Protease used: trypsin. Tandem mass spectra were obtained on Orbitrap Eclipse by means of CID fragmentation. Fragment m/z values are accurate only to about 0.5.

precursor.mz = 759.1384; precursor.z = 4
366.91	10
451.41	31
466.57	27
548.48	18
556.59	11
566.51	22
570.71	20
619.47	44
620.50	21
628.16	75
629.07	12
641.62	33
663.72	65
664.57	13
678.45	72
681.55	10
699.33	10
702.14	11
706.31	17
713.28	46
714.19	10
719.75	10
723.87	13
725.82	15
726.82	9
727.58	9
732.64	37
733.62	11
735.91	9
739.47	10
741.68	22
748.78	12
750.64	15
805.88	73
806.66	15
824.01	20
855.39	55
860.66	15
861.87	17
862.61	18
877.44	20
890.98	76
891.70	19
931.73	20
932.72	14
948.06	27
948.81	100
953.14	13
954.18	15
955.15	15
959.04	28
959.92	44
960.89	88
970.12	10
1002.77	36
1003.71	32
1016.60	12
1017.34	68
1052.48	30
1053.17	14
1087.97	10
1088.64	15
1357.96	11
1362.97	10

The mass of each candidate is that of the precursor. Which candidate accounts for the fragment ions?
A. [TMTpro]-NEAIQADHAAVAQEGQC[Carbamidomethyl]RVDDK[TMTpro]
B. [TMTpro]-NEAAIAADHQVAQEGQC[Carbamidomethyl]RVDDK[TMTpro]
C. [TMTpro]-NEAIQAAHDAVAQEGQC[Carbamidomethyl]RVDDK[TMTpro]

Choice C, [TMTpro]-NEAIQAAHDAVAQEGQC[Carbamidomethyl]RVDDK[TMTpro].

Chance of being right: 99%
Peak annotations: y1 451.41 | y2 566.51 | y3 681.55 | y8²⁺ 641.62 | y12²⁺ 855.39 | y14²⁺ 948.06 | y15²⁺ 1016.60 | y15³⁺ 678.45 | y16²⁺ 1052.48 | y16³⁺ 702.14 | y17²⁺ 1087.97 | y17³⁺ 725.82 | b2 548.48 | b3 619.47 | b4 732.64 | b5 860.66 | b6 931.73 | b7 1002.77 | b9²⁺ 628.16 | b10²⁺ 663.72 | b11²⁺ 713.28 | b12²⁺ 748.78 | b8²⁺ or y12³⁺ 570.71 | y11²⁺ or y19³⁺ 805.88 | b3+i 620.50 | b4+i 733.62 | b6+i 932.72